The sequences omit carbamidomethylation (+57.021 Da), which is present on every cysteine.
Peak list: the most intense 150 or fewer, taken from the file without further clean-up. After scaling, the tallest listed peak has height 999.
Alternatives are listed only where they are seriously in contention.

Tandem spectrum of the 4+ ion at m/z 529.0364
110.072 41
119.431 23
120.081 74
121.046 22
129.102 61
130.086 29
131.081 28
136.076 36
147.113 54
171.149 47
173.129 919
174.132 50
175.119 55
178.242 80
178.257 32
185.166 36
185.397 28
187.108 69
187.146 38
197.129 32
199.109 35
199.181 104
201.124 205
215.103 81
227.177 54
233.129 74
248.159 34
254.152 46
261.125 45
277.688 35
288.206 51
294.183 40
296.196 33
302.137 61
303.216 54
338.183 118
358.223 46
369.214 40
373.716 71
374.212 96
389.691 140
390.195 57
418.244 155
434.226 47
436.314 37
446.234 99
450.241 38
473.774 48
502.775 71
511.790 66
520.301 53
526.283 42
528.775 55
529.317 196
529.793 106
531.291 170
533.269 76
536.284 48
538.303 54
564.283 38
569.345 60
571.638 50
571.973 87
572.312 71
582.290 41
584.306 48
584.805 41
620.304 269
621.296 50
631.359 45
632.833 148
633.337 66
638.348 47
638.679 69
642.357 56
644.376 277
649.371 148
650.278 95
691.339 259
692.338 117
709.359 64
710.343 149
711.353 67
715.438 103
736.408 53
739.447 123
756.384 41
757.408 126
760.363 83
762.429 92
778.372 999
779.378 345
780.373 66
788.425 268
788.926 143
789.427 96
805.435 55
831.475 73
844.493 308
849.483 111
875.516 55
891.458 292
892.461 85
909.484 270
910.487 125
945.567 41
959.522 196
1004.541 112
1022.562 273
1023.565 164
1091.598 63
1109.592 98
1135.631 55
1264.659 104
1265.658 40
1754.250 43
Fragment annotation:
mz,ion
147.113,y1
303.216,y2
418.244,y3
533.269,y4
620.304,y5
691.339,y6
778.372,y7
389.691,y7 2+
891.458,y8
446.234,y8 2+
1004.541,y9
502.775,y9 2+
584.306,y10 2+
1264.659,y11
632.833,y11 2+
788.425,y14 2+
571.638,y15 3+
638.348,y17 3+
201.124,b2
538.303,b5
736.408,b7
849.483,b8
473.774,b9 2+
129.102,y1-H2O
130.086,y1-NH3
760.363,y7-H2O
831.475,b8-H2O
1091.598,b10-H2O
173.129,a2
199.109,internal-PT
199.181,internal-LI-CO
227.177,internal-LI
233.129,internal-PY-CO
261.125,internal-PY
338.183,internal-TVH
374.212,internal-LPY
572.312,internal-PTLPY
110.072,immonium H
136.076,immonium Y
174.132,a2 isotope
390.195,y7 2+ isotope
571.973,y15 3+ isotope
584.805,y10 2+ isotope
633.337,y11 2+ isotope
638.679,y17 3+ isotope
692.338,y6 isotope
779.378,y7 isotope
788.926,y14 2+ isotope
789.427,y14 2+ 2nd isotope
892.461,y8 isotope
1265.658,y11 isotope
Likeliest peptide: SLTVHPTLPYLISASDDRK [99%]
Molecular formula: C94H153N25O30
Calculated mass: 2112.1215 Da
Precursor mass error: -2.4 ppm
Explained intensity: 56%
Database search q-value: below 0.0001
Protein: Beta'-coat protein (CELE_Y41C4A.32, A0A1D3PDA8)
Taxon: Caenorhabditis elegans
Measured neutral mass: 2112.116 Da
Probable second peptide in the scan: VDSLLNELR (2+), giving y1 175.119, b2 215.103, y2 288.206, b3 302.137, y4 531.291, y5 644.376, y7 844.493, y8 959.522

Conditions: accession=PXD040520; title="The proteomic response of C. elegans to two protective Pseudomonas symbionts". The sample was taken from Caenorhabditis elegans. Experimental condition: material: whole body; genotype: wild type; treatment: Escherichia coli OP50 (control); time: 12 h post L4 (young adult); medium: peptone-free medium plates. Proteins were cut into peptides with trypsin. For these measurements the instrument was Orbitrap Fusion Lumos and fragmentation was done by HCD.